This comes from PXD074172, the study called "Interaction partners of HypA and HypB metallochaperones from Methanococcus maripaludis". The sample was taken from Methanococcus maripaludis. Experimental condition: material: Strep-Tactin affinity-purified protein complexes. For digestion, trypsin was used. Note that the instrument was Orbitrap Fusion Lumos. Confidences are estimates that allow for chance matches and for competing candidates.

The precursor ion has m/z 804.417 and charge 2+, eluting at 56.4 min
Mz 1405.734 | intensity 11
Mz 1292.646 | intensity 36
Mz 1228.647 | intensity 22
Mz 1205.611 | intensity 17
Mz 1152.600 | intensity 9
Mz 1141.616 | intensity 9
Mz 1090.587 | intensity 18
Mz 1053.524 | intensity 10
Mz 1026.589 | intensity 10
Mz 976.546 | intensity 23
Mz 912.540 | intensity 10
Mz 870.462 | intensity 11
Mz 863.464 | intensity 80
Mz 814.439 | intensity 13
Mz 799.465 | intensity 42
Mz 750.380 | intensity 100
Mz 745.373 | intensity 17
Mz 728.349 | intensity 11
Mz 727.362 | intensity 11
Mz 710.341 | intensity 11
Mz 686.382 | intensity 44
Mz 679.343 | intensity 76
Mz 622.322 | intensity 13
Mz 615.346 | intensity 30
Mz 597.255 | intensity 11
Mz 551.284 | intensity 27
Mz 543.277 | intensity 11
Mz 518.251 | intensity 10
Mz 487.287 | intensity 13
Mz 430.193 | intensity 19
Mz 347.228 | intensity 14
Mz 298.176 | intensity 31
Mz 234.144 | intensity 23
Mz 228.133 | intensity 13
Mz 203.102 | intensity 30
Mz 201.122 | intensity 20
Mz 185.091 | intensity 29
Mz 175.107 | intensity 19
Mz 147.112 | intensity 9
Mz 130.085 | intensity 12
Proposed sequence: TTLSDNLLAGAGM(+15.99)ISK, probability 99%
Mods: oxidation on M13
Elemental formula: C67H118N18O25S
Monoisotopic mass: 1606.8236 Da
Share of listed intensity explained: 91%
Backbone bonds with an ion: 13 of 15
Protein match: Elongation factor 2 (fusA, Q6LXI2)
Assigned peaks: y8 = 750.380; y9 = 863.464; y7 = 679.343; y8-CH4SO = 686.382; y9-CH4SO = 799.465; y13 = 1292.646; b3-H2O = 298.176; y7-CH4SO = 615.346; b2 = 203.102; b2-H2O = 185.091; y5 = 551.284; y10 = 976.546; y2 = 234.144; y13-CH4SO = 1228.647; internal LS = 201.122; a2 = 175.107; internal LSDN = 430.193; y11 = 1090.587; b7 = 745.373; y12 = 1205.611; y3 = 347.228; internal NL = 228.133; y5-CH4SO = 487.287; y6 = 622.322; y1-NH3 = 130.085; b7-H2O = 727.362; b7-NH3 = 728.349; y14 = 1405.734; y11-CH4SO = 1026.589; b5 = 518.251; y1 = 147.112; y12-CH4SO = 1141.616